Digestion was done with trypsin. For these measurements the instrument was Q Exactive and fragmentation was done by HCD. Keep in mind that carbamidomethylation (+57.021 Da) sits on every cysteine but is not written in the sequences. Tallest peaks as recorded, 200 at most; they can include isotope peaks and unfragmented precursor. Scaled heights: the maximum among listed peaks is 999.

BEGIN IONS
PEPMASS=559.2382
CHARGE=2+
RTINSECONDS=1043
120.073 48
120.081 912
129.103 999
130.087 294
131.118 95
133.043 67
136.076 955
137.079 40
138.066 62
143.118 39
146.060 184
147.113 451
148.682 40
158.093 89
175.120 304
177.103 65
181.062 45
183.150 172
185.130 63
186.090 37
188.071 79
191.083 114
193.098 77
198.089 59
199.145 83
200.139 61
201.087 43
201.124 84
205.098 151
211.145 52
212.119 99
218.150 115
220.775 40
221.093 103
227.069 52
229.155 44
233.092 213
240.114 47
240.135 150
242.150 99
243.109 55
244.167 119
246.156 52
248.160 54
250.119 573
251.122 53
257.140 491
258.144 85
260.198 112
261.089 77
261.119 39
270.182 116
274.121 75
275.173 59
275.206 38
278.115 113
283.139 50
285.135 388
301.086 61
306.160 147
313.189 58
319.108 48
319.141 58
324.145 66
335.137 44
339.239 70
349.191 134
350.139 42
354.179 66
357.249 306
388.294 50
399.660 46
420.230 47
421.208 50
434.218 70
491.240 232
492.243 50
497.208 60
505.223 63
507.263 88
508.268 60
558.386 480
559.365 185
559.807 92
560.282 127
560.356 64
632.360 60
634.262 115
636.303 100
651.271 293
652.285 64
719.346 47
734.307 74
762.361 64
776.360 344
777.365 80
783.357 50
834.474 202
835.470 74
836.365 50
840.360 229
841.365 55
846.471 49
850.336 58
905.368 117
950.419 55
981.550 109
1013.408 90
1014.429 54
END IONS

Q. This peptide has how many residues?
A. Number of residues: 10.

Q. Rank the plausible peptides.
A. NYGM(ox)ESAMAK
ID confidence: firm

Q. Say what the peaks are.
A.
y1-H2O+: 129.103
y1-NH3+: 130.087
Imm-Y: 136.076
Imm-Y isotope: 137.079
y1+: 147.113
y2-H2O+: 200.139
y2-NH3+: 201.124
y2+: 218.150
a2+: 250.119
a2+ isotope: 251.122
b2-NH3+: 261.089
internal AMA: 274.121
b2+: 278.115
b3+: 335.137
y3+: 349.191
y4+: 420.230
y5+: 507.263
y5+ isotope: 508.268
y6+: 636.303
y7-CH4SO+: 719.346
y8-CH4SO+: 776.360
y8-CH4SO+ isotope: 777.365
y8+: 840.360
y8+ isotope: 841.365
Another precursor seems to contribute: HFGYEKPLK, 2+, precursor 559.80. Ions: y2+ 260.198, b2+ 285.135, y3+ 357.249, b4+ 505.223, b5+ 634.262, b6+ 762.361, y7+ 834.474